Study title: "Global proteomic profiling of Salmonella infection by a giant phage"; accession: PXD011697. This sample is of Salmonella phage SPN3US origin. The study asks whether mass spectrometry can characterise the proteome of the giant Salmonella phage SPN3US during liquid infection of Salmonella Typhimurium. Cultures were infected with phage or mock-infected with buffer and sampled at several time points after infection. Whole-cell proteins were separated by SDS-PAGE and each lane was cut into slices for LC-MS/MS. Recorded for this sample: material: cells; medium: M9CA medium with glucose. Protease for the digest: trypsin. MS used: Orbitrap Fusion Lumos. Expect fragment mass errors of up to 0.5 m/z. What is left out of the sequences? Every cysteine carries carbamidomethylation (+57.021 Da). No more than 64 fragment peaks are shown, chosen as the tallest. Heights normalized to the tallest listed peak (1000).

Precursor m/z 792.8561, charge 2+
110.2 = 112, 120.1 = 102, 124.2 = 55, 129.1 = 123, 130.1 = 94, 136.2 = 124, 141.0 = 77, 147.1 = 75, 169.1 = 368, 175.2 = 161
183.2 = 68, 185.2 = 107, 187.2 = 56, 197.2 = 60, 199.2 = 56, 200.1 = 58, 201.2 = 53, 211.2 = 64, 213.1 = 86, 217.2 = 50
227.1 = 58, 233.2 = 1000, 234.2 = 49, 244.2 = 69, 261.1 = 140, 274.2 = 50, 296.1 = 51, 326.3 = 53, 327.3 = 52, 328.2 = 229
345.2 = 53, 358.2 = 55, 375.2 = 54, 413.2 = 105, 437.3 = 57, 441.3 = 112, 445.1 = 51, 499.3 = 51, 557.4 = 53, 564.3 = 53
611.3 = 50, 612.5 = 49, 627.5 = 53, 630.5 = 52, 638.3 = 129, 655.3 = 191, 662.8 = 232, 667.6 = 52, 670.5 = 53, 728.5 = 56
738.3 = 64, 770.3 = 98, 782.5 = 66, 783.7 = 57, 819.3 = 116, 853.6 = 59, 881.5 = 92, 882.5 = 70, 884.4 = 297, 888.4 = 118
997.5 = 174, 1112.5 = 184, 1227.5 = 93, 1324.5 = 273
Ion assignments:
y1 +R: 175.2
y2 +V: 274.2
y3 +Y: 437.3
y4 +W(diox): 655.3
y5 +D: 770.3
y6 +N: 884.4
y7 +I: 997.5
y7(2+): 499.3
y8 +D: 1112.5
y9 +D: 1227.5
y10 +P: 1324.5
y10(2+): 662.8
b2 +M(ox)L: 261.1
b3 +P: 358.2
y4-17: 638.3
a1: 120.1
a2: 233.2
immonium Y: 136.2
Possible sequences:
#1 M(ox)LPDDINDW(diox)YVR: 90%
PTMs: oxidation on M1 and dioxidation on W9
Chemical formula: C69H101N17O24S
Precursor mass error: +3.2 ppm
Explained intensity: 49%
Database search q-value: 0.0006
Observed mass: 1583.698 Da
Residues whose order the peaks leave open: M1-L2